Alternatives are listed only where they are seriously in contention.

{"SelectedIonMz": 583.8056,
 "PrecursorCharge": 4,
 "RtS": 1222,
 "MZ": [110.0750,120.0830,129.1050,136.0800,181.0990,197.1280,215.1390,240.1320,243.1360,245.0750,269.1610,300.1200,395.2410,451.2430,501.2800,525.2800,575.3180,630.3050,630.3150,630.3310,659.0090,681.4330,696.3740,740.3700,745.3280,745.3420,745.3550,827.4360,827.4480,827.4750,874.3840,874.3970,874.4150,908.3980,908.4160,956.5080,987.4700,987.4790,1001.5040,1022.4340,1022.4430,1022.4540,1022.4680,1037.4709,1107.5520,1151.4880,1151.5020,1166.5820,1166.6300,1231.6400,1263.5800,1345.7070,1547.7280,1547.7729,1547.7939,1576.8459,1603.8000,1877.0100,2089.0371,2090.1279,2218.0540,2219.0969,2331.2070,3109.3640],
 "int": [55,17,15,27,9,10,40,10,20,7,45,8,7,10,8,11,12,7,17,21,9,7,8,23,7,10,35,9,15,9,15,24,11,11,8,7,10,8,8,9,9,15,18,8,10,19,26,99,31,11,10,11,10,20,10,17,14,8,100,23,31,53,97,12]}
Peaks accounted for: 215.1390 -> a2, 243.1360 -> b2, 269.1610 -> y2, 659.0090 -> y17^3+, 740.3700 -> y19^3+, 827.4750 -> y7, 987.4700 -> b9, 1345.7070 -> y11, 1547.7729 -> y13, 2219.0969 -> y19
Candidates, best first:
- LEDGRTLSDYNIQKESTLHL: 0.90
Mods: none | Molecular formula: C100H162N28O36 | Precursor error: +9.7 ppm | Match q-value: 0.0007

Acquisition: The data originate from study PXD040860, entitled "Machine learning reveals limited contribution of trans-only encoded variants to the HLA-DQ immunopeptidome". Sample organism: Homo sapiens. The sample: run type: fraction series; strain: IHW09084; material: HLA-homozygous B lymphoblastoid cells; medium: RPMI with 15% fetal bovine serum and sodium pyruvate; extract: HLA-DQ-bound peptides (SPVL3 antibody affinity eluate); fraction: RP-HPLC fraction 21. Undigested sample; no protease applied. What were the spectra measured on? TripleTOF 5600.